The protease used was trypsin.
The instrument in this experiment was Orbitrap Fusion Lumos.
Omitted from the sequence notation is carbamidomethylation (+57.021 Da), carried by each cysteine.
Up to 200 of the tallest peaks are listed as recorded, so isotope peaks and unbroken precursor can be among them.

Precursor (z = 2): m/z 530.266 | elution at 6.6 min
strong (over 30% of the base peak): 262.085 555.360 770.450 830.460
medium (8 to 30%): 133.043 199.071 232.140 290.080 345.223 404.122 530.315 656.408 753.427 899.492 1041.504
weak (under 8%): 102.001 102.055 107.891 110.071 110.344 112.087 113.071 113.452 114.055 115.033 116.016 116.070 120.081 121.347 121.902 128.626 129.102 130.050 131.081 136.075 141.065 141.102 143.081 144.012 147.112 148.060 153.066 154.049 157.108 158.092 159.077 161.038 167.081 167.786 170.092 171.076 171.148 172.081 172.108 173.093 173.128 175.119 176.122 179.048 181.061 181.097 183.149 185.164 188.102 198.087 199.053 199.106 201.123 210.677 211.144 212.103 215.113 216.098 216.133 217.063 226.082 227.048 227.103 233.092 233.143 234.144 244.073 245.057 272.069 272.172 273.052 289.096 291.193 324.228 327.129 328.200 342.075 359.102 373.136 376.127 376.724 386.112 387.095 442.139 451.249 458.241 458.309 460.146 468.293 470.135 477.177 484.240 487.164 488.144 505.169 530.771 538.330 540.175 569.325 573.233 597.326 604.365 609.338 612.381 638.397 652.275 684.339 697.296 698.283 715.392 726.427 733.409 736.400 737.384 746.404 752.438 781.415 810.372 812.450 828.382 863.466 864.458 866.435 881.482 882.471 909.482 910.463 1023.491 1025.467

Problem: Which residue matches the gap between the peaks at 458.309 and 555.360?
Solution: The spacing comes out at 97.051. That corresponds to proline (P), residue mass 97.053.

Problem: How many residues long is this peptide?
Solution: It contains 9 residues.

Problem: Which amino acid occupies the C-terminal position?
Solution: R, that is, arginine.

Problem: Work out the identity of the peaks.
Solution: {"175.119": "y1", "232.140": "y2", "345.223": "y3", "458.309": "y4", "555.360": "y5", "656.408": "y6", "770.450": "y7", "899.492": "y8", "290.080": "b2", "404.122": "b3", "505.169": "b4", "157.108": "y1-H2O", "158.092": "y1-NH3", "215.113": "y2-NH3", "328.200": "y3-NH3", "538.330": "y5-NH3", "638.397": "y6-H2O", "752.438": "y7-H2O", "753.427": "y7-NH3", "376.724": "y7-H2O++", "881.482": "y8-H2O", "882.471": "y8-NH3", "272.069": "b2-H2O", "386.112": "b3-H2O", "387.095": "b3-NH3", "487.164": "b4-H2O", "488.144": "b4-NH3", "697.296": "b6-H2O", "698.283": "b6-NH3", "810.372": "b7-H2O", "133.043": "a1", "262.085": "a2", "376.127": "a3", "477.177": "a4", "181.097": "internal-TP-H2O", "183.149": "internal-PL-CO", "188.102": "internal-NT-CO", "198.087": "internal-NT-H2O", "199.106": "internal-TP", "211.144": "internal-PL", "216.098": "internal-NT", "324.228": "internal-PLI", "102.055": "imm. E", "112.087": "imm. R-NH3", "176.122": "y1 isotope", "233.143": "y2 isotope"}

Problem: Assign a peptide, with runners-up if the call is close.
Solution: {"CENTPLIGR": "99%"}

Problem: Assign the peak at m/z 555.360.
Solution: Peak at m/z 555.360, assigned y5: the last 5 residues (PLIGR), charge 1+.

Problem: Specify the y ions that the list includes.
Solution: y1, y2, y3, y4, y5, y6, y7 and y8.